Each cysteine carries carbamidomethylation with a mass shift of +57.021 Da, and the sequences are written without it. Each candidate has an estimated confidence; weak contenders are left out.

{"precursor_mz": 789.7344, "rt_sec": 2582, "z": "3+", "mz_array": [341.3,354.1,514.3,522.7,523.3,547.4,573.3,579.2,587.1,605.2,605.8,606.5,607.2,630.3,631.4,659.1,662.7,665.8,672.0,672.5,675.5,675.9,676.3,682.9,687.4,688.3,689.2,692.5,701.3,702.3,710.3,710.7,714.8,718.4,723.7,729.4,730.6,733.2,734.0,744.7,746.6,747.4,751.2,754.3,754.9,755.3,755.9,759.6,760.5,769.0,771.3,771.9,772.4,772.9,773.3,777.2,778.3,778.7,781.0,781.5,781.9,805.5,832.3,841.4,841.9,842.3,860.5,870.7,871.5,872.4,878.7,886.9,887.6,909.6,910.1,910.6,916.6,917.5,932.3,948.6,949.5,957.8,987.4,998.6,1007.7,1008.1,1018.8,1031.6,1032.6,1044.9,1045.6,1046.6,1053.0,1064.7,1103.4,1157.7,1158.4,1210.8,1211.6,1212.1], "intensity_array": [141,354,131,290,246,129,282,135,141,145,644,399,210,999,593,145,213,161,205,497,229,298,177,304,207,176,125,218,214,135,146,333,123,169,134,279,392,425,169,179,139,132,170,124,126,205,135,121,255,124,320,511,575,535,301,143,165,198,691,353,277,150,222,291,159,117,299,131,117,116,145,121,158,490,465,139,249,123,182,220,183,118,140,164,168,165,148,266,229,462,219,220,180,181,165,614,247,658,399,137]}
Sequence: [-17.0265]-QQNPVHTQQLPDKCYTLSVK
Reliability: almost certain
Monoisotopic mass: 2366.1689 Da | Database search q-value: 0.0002 | Source protein: Protein RAE1 (RAE1, Q38942) | Position in protein: 145-164 | Protein's organism: Arabidopsis thaliana | Precursor neutral mass: 2366.181 Da
Ion assignments:
b(3) 354.1
y(5) 547.4
y(10)++ 605.8
y(11)++ 662.7
y(17)+++ 672.5
b(6) 687.4
y(6) 710.7
y(14)++ 841.4
y(7) 870.7
y(15)++ 909.6
b(8) 916.6
b(8) iso1 917.5
y(8) 998.6
y(17)++ 1007.7
y(18)++ 1064.7
b(10) 1157.7
y(10) 1210.8
y(10) iso1 1211.6

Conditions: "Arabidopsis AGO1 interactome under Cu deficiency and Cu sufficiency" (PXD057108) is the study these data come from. Sample species: Arabidopsis thaliana. Conditions of this sample: strain: Col-0; material: seedlings; time: 12 days growth; extract: Strep-Tactin affinity purification of TST-AGO1 complexes. Proteolysis: trypsin. For these measurements the instrument was Orbitrap Fusion and fragmentation was done by CID. Fragment m/z values are accurate only to about 0.5.